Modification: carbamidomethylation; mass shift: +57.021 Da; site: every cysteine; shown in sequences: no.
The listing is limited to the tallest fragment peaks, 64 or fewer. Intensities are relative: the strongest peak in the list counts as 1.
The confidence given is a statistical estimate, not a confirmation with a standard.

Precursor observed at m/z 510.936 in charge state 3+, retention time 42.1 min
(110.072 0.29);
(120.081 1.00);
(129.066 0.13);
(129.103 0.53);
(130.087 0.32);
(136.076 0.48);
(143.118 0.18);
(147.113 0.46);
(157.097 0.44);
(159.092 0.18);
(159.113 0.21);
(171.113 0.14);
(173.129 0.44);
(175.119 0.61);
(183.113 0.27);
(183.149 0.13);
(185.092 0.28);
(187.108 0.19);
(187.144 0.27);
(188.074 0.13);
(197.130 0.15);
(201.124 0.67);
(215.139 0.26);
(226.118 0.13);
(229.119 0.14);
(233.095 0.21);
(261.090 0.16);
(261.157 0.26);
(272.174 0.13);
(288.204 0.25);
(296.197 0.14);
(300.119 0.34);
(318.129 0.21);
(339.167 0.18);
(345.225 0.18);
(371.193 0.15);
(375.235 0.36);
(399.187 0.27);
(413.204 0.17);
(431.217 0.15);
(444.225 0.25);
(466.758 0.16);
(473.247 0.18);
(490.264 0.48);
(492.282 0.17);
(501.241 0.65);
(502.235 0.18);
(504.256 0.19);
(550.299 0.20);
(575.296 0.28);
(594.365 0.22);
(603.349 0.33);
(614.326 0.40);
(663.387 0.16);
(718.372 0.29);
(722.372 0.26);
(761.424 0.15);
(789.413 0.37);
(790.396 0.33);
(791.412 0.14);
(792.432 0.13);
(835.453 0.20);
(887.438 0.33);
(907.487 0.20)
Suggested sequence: TRNELQADIDSLR [very high, 99%]
Share of listed intensity explained: 23%
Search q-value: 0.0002
Residues the ladder does not order: T1-E4
Fragment matches: 175.119 (y1), 288.204 (y2), 375.235 (y3), 490.264 (y4), 603.349 (y5), 718.372 (y6), 789.413 (y7), 501.241 (b4), 614.326 (b5), 473.247 (a4), 371.193 (internal-ELQ)

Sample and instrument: The peptides result from digestion with trypsin. Peptides were fragmented with HCD.